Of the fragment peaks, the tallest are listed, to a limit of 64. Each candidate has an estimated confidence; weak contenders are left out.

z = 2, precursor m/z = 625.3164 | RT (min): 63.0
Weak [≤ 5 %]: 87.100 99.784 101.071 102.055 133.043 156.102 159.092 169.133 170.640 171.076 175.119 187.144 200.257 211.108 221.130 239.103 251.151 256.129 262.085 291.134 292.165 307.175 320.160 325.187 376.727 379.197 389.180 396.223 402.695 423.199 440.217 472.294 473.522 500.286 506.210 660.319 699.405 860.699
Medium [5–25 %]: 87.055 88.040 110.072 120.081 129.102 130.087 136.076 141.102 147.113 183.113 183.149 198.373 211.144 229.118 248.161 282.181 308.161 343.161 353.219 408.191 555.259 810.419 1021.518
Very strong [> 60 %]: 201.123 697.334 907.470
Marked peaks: 147.113 is y1+ +K | 248.161 is y2+ +T | 408.191 is y3+ +C(cam) | 555.259 is y4+ +F | 697.334 is y6+ +AA | 810.419 is y7+ +L | 907.470 is y8+ +P | 1021.518 is y9+ +N | 229.118 is b2+ +DI | 343.161 is b3+ +N | 440.217 is b4+ +P | 129.102 is y1-H2O+ | 130.087 is y1-NH3+ | 211.108 is b2-H2O+ | 88.040 is a1+ | 201.123 is a2+ | 183.149 is int PL-CO | 211.144 is int PL | 262.085 is int C(cam)T | 282.181 is int PLA | 325.187 is int INP | 353.219 is int PLAA | 396.223 is int NPLA | 500.286 is int PLAAF | 660.319 is int PLAAFC(cam) | 87.055 is imm N | 120.081 is imm F | 133.043 is imm C(cam)
Leading candidate: DINPLAAFC(cam)TK (prob. 99%)
Error: +0.8 ppm; Protein match: Calpain catalytic domain-containing protein (A0A5K4F2L7); Protein positions: 177-187; Organism: Schistosoma mansoni; Neutral mass: 1248.618 Da; Order not fixed by the main ion series: D1-I2

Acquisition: Biological source: Schistosoma mansoni. The study maps the proteins of the esophagus and gut of adult Schistosoma mansoni to find vaccine candidates targeted by protective immunity. Dissected esophageal fragments and male heads were compared by shotgun proteomics with the posterior third of the male body, used as a reference proteome for relative quantification. Conditions of this sample: material: esophageal fragment; time: adult, 45 days after mouse infection. Protease for the digest: trypsin.